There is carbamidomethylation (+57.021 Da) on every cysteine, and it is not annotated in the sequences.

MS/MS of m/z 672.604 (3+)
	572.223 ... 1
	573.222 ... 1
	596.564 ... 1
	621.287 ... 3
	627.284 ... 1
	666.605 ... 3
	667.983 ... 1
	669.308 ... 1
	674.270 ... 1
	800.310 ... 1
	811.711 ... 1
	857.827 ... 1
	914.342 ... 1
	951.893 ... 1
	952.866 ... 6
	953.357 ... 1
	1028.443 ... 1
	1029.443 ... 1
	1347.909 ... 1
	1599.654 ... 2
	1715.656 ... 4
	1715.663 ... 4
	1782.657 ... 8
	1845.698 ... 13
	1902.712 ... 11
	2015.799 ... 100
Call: LGMDY(+79.97)DGRPHCGLDDSK, fairly high, 90%
PTMs: phosphorylation on Y5 | Chemical formula: C79H123N24O32PS2 | Explained intensity: 83% | Backbone bonds with an ion: 7 of 16 | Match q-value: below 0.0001 | Source protein: 3'-5' exoribonuclease 1 (ERI1, Q8IV48) | Organism: Homo sapiens | Residues the ladder does not order: Y5-D6, G7-R8, P9-D15, S16-K17
Peaks accounted for:
	572.223 ... 1 y14 3+
	573.222 ... 1 n/a
	596.564 ... 1 n/a
	621.287 ... 3 y11 2+
	627.284 ... 1 n/a
	666.605 ... 3 precursor-H2O 3+
	667.983 ... 1 n/a
	669.308 ... 1 n/a
	674.270 ... 1 n/a
	800.310 ... 1 y13 2+
	811.711 ... 1 n/a
	857.827 ... 1 y14 2+
	914.342 ... 1 y15-H2O 2+
	951.893 ... 1 n/a
	952.866 ... 6 n/a
	953.357 ... 1 n/a
	1028.443 ... 1 y9
	1029.443 ... 1 n/a
	1347.909 ... 1 n/a
	1599.654 ... 2 n/a
	1715.656 ... 4 n/a
	1715.663 ... 4 n/a
	1782.657 ... 8 b15
	1845.698 ... 13 y15
	1902.712 ... 11 y16
	2015.799 ... 100 precursor

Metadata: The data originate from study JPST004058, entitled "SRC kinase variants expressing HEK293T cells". The sample derives from Homo sapiens. Recorded for this sample: strain: HEK293T; material: cell lysate; extract: TiO2 phosphopeptide enrichment. Proteolysis: trypsin.